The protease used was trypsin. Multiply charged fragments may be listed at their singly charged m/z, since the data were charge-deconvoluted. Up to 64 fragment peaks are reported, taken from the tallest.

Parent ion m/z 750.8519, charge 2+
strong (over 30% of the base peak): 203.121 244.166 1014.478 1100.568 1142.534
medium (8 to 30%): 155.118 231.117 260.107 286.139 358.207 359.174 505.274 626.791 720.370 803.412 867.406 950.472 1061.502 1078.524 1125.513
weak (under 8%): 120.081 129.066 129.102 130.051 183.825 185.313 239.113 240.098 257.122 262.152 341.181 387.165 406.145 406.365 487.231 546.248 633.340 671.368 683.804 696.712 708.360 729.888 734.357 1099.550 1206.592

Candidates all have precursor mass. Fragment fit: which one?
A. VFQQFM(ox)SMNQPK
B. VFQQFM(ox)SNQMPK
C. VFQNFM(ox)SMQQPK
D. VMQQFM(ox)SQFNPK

Answer: D

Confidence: 0.99
Peak labels: 120.081 (imm(F)), 129.102 (y1-H2O), 203.121 (a2), 231.117 (b2), 244.166 (y2), 260.107 (MQ internal), 341.181 (y3-NH3), 358.207 (y3), 359.174 (b3), 487.231 (b4), 505.274 (y4), 626.791 (y10-H2O 2+), 633.340 (y5), 720.370 (y6), 803.412 (y7-CH4SO), 867.406 (y7), 950.472 (y8-CH4SO), 1014.478 (y8), 1125.513 (y9-NH3), 1142.534 (y9), 1206.592 (y10-CH4SO)